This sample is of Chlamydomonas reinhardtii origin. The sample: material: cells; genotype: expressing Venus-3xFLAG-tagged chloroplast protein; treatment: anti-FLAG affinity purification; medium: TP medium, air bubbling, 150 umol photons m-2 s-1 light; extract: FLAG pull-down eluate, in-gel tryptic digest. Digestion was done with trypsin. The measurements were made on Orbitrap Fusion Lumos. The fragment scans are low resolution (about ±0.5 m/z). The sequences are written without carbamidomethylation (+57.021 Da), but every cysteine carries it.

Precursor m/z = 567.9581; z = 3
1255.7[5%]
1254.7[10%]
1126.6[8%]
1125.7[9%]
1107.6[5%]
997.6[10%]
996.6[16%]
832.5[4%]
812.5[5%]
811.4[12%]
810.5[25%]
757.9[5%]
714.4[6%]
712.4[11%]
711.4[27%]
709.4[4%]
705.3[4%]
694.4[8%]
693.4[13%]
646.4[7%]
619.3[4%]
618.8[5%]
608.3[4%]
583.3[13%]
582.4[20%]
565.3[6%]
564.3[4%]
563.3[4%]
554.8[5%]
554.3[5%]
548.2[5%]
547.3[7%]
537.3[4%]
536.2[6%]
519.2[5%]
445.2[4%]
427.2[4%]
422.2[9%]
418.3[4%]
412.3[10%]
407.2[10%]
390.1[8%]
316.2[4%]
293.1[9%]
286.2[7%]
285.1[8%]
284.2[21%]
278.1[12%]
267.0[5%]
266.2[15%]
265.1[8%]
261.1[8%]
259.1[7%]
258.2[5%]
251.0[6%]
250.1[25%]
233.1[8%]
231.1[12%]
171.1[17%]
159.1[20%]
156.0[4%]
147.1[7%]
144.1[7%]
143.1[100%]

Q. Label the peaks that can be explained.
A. a2 = 143.1, y1 = 147.1, immonium W = 159.1, b2 = 171.1, y2-H2O = 266.2, y2 = 284.2, y3 = 412.3, y9-H2O^2 = 554.3, y9^2 = 563.3, y5-H2O = 564.3, y5-NH3 = 565.3, y5 = 582.4, y10-H2O^2 = 618.8, y6-H2O = 693.4, y11^2 = 709.4, y6 = 711.4, y6+i = 712.4, y7 = 810.5, y7+i = 811.4, y8 = 996.6, y8+i = 997.6, y9-H2O = 1107.6, y9 = 1125.7, y10 = 1254.7, y10+i = 1255.7

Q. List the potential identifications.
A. GLNYEEWVEGLKHK, probability 99%

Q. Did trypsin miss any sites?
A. Yes; the enzyme missed 1, after K12.